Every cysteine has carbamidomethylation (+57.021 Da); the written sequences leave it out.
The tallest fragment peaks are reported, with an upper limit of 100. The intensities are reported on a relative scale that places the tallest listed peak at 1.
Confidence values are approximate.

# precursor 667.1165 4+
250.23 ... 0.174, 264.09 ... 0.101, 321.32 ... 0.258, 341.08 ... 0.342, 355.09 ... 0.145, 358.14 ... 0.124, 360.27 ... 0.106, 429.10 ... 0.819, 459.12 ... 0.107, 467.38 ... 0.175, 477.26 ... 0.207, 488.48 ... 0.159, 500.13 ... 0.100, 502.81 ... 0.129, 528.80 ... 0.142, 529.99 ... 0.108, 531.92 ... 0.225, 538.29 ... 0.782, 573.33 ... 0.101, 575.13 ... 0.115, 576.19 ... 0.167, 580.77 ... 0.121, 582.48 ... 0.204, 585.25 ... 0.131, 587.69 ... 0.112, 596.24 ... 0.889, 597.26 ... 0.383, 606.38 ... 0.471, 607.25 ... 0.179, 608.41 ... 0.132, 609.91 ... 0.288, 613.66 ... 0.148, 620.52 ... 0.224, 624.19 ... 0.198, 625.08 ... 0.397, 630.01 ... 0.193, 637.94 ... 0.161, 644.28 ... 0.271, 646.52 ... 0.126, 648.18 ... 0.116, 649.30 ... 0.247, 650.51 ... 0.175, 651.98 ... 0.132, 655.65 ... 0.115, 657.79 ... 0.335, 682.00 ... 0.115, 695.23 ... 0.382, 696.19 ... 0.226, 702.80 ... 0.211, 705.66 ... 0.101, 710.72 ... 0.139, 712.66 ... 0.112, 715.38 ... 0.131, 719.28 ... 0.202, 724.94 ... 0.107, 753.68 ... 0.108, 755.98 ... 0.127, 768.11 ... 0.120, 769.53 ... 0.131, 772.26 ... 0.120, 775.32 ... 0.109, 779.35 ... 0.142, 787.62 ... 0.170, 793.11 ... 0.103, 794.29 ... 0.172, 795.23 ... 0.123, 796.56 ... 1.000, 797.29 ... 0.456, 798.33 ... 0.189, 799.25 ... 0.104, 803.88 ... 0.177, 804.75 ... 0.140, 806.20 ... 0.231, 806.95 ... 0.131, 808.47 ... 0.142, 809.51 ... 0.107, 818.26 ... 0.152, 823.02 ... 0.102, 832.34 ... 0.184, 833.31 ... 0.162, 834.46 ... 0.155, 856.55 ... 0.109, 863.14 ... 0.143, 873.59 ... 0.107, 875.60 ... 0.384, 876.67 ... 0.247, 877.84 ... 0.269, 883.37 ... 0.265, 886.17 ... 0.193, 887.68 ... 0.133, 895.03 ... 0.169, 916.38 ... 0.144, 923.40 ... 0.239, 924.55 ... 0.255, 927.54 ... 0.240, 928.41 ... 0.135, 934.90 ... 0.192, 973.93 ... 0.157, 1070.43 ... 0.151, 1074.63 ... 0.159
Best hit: FK(+6.02)M(+15.99)PSFGVSAPGK(+6.02)PSLEASLEVGAPK(+6.02)
Assignment confidence: 80%
Other candidates: FK(+6.02)MP(+15.99)SFGVSAPGK(+6.02)PSLEASLEVGAPK(+6.02) (20%)
Protein's organism: Mus musculus
Precursor neutral mass: 2664.437 Da
Peak identities (best match): y2 (250.23), y3 (321.32), y4-H2O or y7(2+) (360.27), b3 (429.10), y5 (477.26), y6 (606.38), y6 isotope (607.25), b13(2+) (682.00), y16(2+) (796.56), y18(2+) (875.60), b17(2+) (895.03), b10 (1074.63)

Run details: Species: Mus musculus. The sample: treatment: pulsed SILAC heavy lysine diet. Protein cleavage by trypsin. Dissociation method: CID. Fragment tolerance: 0.5 m/z.